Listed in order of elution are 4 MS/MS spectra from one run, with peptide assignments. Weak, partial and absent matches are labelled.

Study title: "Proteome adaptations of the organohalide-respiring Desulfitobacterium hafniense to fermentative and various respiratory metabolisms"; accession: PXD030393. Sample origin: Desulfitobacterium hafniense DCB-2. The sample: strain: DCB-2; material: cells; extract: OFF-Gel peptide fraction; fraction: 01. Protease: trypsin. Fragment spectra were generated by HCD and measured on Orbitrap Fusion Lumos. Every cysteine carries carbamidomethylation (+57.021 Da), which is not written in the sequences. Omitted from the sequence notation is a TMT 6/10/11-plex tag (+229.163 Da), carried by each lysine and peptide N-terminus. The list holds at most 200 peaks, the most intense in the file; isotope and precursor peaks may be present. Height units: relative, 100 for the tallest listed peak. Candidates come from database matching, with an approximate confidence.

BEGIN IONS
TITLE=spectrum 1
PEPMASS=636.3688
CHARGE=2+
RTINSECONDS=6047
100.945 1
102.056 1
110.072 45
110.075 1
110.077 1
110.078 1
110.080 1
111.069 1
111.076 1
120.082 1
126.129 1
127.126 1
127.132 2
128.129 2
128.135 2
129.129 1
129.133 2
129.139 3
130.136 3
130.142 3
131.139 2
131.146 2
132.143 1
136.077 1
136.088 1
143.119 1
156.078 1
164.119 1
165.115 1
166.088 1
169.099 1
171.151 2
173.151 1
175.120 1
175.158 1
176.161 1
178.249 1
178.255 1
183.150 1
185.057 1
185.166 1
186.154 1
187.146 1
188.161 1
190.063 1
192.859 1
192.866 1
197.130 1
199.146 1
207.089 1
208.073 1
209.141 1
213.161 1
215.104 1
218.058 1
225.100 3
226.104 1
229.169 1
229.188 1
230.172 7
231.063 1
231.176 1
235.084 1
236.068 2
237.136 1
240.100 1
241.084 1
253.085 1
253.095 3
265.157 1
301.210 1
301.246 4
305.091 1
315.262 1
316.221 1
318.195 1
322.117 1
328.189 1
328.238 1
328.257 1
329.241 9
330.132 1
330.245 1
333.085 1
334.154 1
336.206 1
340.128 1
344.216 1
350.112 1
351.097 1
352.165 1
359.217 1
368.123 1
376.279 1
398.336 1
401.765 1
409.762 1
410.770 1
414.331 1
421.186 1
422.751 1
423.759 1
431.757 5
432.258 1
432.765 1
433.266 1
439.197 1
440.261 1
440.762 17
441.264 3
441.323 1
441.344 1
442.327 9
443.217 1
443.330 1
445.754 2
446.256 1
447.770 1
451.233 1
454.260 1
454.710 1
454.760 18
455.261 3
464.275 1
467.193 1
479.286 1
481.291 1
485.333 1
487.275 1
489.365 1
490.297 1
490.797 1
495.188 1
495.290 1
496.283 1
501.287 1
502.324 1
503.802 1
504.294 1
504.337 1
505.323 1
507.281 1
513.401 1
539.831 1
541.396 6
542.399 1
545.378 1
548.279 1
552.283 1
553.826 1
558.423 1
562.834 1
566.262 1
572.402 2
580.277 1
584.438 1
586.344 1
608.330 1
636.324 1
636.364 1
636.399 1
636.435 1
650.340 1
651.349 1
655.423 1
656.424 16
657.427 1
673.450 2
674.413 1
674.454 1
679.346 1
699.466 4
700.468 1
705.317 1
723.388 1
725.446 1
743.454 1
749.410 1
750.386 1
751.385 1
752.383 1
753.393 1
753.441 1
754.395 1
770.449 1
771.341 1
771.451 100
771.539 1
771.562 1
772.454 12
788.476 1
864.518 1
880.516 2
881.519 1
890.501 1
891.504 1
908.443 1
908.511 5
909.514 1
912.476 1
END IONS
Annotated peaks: [(166.09, "y1 +F"), (265.16, "y2 +V"), (501.29, "y4 +HV"), (329.24, "b1 +V"), (442.33, "b2 +L"), (541.40, "b3 +V"), (656.42, "b4 +D"), (771.45, "b5 +D"), (908.51, "b6 +H"), (454.76, "b6++"), (504.29, "b7++ +V"), (553.83, "b8++ +V"), (753.44, "b5-H2O"), (890.50, "b6-H2O"), (445.75, "b6-H2O++"), (495.29, "b7-H2O++"), (301.25, "a1"), (414.33, "a2"), (513.40, "a3"), (743.45, "a5"), (880.52, "a6"), (171.15, "internal VV-CO"), (185.17, "internal LV-CO"), (199.15, "internal VV"), (209.14, "internal HV-CO"), (213.16, "internal LV"), (215.10, "internal VD"), (225.10, "internal DH-CO"), (231.06, "internal DD"), (237.14, "internal HV"), (253.10, "internal DH"), (328.19, "internal LVD"), (330.13, "internal VDD"), (336.21, "internal HVV"), (352.17, "internal DHV"), (368.12, "internal DDH"), (443.22, "internal LVDD"), (451.23, "internal DHVV"), (467.19, "internal VDDH"), (110.07, "imm. H"), (120.08, "imm. F"), (230.17, "cleaved tag"), (126.13, "reporter ion"), (127.13, "reporter ion"), (127.13, "reporter ion"), (128.13, "reporter ion"), (128.14, "reporter ion"), (129.13, "reporter ion"), (129.13, "reporter ion"), (129.14, "reporter ion"), (130.14, "reporter ion"), (130.14, "reporter ion"), (131.14, "reporter ion"), (131.15, "reporter ion"), (132.14, "reporter ion M+1"), (226.10, "internal DH-CO M+1"), (231.18, "cleaved tag M+1"), (330.25, "b1 M+1"), (443.33, "b2 M+1"), (446.26, "b6-H2O++ M+1"), (455.26, "b6++ M+1"), (542.40, "b3 M+1"), (657.43, "b4 M+1"), (772.45, "b5 M+1"), (881.52, "a6 M+1"), (891.50, "b6-H2O M+1"), (909.51, "b6 M+1")]
Best candidate: VLVDDHVVF (confidence 98%)
Mods: only the fixed ones
Bonds covered: 8 of 8
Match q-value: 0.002
Observed mass: 1270.723 Da
Termini: one end was not made by the enzyme
Residues whose order the peaks leave open: none

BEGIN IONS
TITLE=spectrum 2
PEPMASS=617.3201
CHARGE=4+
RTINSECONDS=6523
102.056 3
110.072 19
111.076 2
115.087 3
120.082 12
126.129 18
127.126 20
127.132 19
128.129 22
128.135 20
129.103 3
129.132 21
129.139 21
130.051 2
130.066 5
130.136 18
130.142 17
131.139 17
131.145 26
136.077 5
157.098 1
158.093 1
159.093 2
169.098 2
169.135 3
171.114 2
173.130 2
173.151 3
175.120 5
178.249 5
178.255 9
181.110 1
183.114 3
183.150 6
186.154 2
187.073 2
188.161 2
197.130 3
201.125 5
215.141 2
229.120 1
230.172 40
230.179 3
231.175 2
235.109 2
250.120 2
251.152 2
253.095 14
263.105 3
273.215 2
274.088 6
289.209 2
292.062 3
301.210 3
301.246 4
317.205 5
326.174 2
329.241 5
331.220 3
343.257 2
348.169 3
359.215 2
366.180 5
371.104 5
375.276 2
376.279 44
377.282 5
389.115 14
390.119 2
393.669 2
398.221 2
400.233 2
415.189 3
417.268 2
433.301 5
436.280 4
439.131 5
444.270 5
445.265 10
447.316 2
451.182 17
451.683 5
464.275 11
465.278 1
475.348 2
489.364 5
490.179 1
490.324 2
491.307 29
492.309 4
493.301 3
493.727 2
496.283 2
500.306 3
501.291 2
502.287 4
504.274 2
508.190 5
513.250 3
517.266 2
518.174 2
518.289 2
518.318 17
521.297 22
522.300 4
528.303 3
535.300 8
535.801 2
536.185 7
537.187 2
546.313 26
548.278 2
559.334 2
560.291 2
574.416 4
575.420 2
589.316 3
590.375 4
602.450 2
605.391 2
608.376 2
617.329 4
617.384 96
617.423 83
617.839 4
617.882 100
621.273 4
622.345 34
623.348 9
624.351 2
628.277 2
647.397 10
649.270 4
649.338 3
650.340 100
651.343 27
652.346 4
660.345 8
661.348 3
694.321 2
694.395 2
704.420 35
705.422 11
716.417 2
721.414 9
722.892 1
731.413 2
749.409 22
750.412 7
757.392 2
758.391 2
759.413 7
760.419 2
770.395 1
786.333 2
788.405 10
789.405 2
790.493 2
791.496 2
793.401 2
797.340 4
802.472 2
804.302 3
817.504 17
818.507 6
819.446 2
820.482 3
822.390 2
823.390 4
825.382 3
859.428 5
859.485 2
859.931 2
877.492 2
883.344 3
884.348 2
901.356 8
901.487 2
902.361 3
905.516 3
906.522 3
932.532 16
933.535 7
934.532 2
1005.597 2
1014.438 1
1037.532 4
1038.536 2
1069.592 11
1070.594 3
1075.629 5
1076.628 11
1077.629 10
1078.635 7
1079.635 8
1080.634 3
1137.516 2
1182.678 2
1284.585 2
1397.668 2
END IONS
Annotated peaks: [(376.28, "y1 +K"), (491.31, "y2 +D"), (590.38, "y3 +V"), (647.40, "y4 +G"), (704.42, "y5 +G"), (817.50, "y6 +I"), (932.53, "y7 +D"), (1069.59, "y8 +H"), (535.30, "y8++"), (1182.68, "y9 +L"), (722.89, "y11++ +DF"), (859.43, "y13++ +P[Oxidation]C"), (317.21, "b1 +S"), (464.28, "b2 +F"), (521.30, "b3 +G"), (650.34, "b4 +E"), (749.41, "b5 +V"), (1137.52, "b8 +P[Oxidation]CD"), (1284.59, "b9 +F"), (1397.67, "b10 +L"), (825.38, "b12++ +HD"), (289.21, "a1"), (436.28, "a2"), (493.30, "a3"), (622.35, "a4"), (721.41, "a5"), (129.10, "internal GV-CO"), (157.10, "internal GV"), (171.11, "internal IG"), (187.07, "internal GE"), (201.13, "internal EV-CO"), (229.12, "internal EV"), (235.11, "internal DF-CO"), (251.15, "internal LH"), (253.10, "internal HD"), (263.11, "internal DF"), (274.09, "internal P[Oxidation]C"), (366.18, "internal LHD"), (389.12, "internal P[Oxidation]CD"), (398.22, "internal FLH"), (513.25, "internal DFLH"), (536.19, "internal P[Oxidation]CDF"), (649.27, "internal P[Oxidation]CDFL"), (786.33, "internal P[Oxidation]CDFLH"), (102.06, "imm. E"), (110.07, "imm. H"), (120.08, "imm. F"), (230.17, "cleaved tag"), (126.13, "reporter ion"), (127.13, "reporter ion"), (127.13, "reporter ion"), (128.13, "reporter ion"), (128.14, "reporter ion"), (129.13, "reporter ion"), (129.14, "reporter ion"), (130.14, "reporter ion"), (130.14, "reporter ion"), (131.14, "reporter ion"), (131.15, "reporter ion"), (111.08, "imm. H M+1"), (231.18, "cleaved tag M+1"), (377.28, "y1 M+1"), (390.12, "internal P[Oxidation]CD M+1"), (465.28, "b2 M+1"), (492.31, "y2 M+1"), (522.30, "b3 M+1"), (535.80, "y8++ M+1"), (537.19, "internal P[Oxidation]CDF M+1"), (623.35, "a4 M+1"), (624.35, "a4 M+2"), (651.34, "b4 M+1"), (652.35, "b4 M+2"), (705.42, "y5 M+1"), (750.41, "b5 M+1"), (818.51, "y6 M+1"), (859.93, "y13++ M+1"), (933.54, "y7 M+1"), (934.53, "y7 M+2"), (1070.59, "y8 M+1")]
Best candidate: SFGEVP[Oxidation]CDFLHDIGGVDK (confidence 70%)
Observed mass: 2465.251 Da

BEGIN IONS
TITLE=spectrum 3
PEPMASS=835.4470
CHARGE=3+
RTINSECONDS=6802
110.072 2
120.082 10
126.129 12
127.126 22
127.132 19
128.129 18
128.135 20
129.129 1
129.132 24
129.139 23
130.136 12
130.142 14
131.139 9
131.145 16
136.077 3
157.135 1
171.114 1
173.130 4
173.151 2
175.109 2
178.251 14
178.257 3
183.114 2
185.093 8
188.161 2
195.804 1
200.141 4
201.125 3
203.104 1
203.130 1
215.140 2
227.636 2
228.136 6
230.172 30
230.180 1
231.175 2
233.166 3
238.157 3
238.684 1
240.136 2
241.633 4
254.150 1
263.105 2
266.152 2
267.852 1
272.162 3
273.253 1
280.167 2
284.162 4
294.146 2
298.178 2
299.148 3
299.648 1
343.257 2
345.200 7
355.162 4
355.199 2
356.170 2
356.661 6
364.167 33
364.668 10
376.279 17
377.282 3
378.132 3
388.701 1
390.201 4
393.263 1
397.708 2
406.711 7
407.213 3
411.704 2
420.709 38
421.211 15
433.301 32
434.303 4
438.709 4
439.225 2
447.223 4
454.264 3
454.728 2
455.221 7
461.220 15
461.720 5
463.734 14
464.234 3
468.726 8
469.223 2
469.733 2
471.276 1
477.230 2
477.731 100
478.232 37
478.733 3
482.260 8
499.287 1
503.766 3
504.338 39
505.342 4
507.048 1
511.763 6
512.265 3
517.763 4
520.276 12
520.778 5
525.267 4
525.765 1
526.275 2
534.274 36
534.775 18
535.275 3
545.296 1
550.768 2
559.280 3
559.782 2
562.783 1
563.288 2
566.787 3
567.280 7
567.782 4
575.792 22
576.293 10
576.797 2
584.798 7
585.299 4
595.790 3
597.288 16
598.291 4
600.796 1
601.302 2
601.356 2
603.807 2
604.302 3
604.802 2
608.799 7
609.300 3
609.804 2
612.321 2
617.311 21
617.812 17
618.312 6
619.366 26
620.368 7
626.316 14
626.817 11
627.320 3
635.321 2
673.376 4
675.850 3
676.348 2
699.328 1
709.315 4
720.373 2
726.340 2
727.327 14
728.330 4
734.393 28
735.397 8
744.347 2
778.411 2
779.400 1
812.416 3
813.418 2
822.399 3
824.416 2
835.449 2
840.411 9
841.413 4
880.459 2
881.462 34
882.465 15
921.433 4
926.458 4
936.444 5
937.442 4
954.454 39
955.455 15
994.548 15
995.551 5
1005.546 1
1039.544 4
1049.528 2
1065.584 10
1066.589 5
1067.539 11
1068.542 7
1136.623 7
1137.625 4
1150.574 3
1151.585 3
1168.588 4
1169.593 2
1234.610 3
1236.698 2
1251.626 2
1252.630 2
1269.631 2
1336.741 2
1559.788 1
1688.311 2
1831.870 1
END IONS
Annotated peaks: -
Best candidate: no reliable match
Observed mass: 2503.319 Da

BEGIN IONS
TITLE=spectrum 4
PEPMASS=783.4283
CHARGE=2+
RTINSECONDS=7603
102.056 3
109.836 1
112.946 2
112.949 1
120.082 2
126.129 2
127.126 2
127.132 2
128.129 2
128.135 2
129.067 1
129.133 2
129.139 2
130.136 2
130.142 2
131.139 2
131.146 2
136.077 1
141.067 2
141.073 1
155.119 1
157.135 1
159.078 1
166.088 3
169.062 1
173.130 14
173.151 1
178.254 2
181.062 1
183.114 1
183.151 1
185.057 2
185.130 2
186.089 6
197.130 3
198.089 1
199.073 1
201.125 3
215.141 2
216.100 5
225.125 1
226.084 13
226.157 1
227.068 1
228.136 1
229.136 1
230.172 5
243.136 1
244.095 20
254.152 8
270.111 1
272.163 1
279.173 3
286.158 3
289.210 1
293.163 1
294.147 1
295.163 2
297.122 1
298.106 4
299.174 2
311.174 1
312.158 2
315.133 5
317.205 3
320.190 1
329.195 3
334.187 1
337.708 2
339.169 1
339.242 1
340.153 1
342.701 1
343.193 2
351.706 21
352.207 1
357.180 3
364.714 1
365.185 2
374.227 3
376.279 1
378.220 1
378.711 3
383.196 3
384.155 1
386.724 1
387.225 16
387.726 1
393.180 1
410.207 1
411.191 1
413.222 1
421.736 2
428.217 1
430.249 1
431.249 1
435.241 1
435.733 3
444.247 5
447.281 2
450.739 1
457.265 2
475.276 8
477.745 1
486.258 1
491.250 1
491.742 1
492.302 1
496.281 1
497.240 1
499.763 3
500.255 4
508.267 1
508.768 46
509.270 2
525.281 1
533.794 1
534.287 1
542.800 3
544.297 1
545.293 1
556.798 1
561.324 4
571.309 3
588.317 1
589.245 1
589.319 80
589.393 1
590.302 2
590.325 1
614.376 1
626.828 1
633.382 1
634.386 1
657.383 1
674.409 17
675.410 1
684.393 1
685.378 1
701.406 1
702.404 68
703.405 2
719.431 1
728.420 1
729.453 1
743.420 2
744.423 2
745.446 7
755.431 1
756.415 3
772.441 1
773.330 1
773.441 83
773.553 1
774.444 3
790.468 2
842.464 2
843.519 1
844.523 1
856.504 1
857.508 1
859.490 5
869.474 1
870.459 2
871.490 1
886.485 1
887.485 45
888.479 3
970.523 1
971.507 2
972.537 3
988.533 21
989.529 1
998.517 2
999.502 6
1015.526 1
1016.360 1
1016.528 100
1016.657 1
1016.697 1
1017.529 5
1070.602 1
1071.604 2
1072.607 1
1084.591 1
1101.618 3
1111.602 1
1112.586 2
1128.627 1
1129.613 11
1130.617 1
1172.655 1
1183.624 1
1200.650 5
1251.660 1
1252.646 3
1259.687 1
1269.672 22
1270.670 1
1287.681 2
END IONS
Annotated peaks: [(166.09, "y1 +F"), (279.17, "y2 +I"), (317.21, "b1 +S"), (374.23, "b2 +G"), (475.28, "b3 +T"), (589.32, "b4 +N"), (702.40, "b5 +L"), (773.44, "b6 +A"), (887.49, "b7 +N"), (1016.53, "b8 +E"), (1129.61, "b9 +I"), (1200.65, "b10 +A"), (1287.68, "b11 +S"), (457.27, "b3-H2O"), (571.31, "b4-H2O"), (684.39, "b5-H2O"), (685.38, "b5-NH3"), (755.43, "b6-H2O"), (756.42, "b6-NH3"), (869.47, "b7-H2O"), (870.46, "b7-NH3"), (998.52, "b8-H2O"), (999.50, "b8-NH3"), (1111.60, "b9-H2O"), (1112.59, "b9-NH3"), (1183.62, "b10-NH3"), (1269.67, "b11-H2O"), (289.21, "a1"), (447.28, "a3"), (561.32, "a4"), (674.41, "a5"), (745.45, "a6"), (859.49, "a7"), (988.53, "a8"), (1101.62, "a9"), (1172.66, "a10"), (1259.69, "a11"), (141.07, "internal GT-H2O"), (157.14, "internal LA-CO"), (159.08, "internal GT"), (173.13, "internal SI-CO"), (183.11, "internal SI-H2O"), (185.13, "internal LA"), (186.09, "internal AN"), (198.09, "internal TN-H2O"), (201.13, "internal SI"), (215.14, "internal EI-CO"), (216.10, "internal TN"), (225.13, "internal EI-H2O"), (226.08, "internal NE-H2O"), (228.14, "internal NL"), (243.14, "internal EI"), (244.10, "internal NE"), (254.15, "internal IAS-H2O"), (272.16, "internal IAS"), (297.12, "internal ANE-H2O"), (299.17, "internal NLA"), (315.13, "internal ANE"), (339.17, "internal NEI-H2O"), (357.18, "internal NEI"), (428.22, "internal LANE"), (102.06, "imm. E"), (120.08, "imm. F"), (230.17, "cleaved tag"), (126.13, "reporter ion"), (127.13, "reporter ion"), (127.13, "reporter ion"), (128.13, "reporter ion"), (128.14, "reporter ion"), (129.13, "reporter ion"), (129.14, "reporter ion"), (130.14, "reporter ion"), (130.14, "reporter ion"), (131.14, "reporter ion"), (131.15, "reporter ion"), (590.33, "b4 M+1"), (675.41, "a5 M+1"), (703.41, "b5 M+1"), (774.44, "b6 M+1"), (989.53, "a8 M+1"), (1017.53, "b8 M+1"), (1130.62, "b9 M+1"), (1270.67, "b11-H2O M+1")]
Best candidate: SGTNLANEIASIF (confidence 99%)
Mods: only the fixed ones
Bonds covered: 12 of 12
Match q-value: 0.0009
Observed mass: 1564.842 Da
Termini: one end was not made by the enzyme
Residues whose order the peaks leave open: none